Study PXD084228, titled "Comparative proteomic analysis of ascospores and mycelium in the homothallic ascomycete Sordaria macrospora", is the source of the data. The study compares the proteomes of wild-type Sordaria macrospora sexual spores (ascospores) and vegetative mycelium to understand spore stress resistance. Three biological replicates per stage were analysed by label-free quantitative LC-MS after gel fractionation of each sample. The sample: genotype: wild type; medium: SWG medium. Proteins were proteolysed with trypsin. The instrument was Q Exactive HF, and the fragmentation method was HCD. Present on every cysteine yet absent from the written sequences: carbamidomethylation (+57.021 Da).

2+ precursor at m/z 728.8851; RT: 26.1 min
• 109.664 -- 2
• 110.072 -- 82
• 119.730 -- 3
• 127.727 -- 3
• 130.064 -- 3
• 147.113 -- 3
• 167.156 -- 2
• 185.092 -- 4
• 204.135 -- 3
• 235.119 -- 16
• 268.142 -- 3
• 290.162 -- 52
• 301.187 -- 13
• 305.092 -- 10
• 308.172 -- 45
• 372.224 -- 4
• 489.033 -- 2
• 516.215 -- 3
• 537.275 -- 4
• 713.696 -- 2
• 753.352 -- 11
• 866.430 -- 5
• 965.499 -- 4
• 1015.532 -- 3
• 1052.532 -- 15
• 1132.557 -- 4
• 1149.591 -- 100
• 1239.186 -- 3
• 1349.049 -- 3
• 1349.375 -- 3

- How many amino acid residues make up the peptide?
  Its length is 13 residues.

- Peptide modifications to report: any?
  No reportable modification.

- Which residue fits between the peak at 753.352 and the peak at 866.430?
  The gap amounts to 113.078; the matching residue is leucine or isoleucine (L/I) at residue mass 113.084.

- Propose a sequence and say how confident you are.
  - GIHPSVISESFQR	almost certain, 99%

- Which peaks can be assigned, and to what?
  immonium H (110.072); int PS (185.092); int HP (235.119); b3-H2O (290.162); b3 (308.172); y4 (537.275); y6 (753.352); y7 (866.430); y8 (965.499); y9 (1052.532); y10-NH3 (1132.557); y10 (1149.591)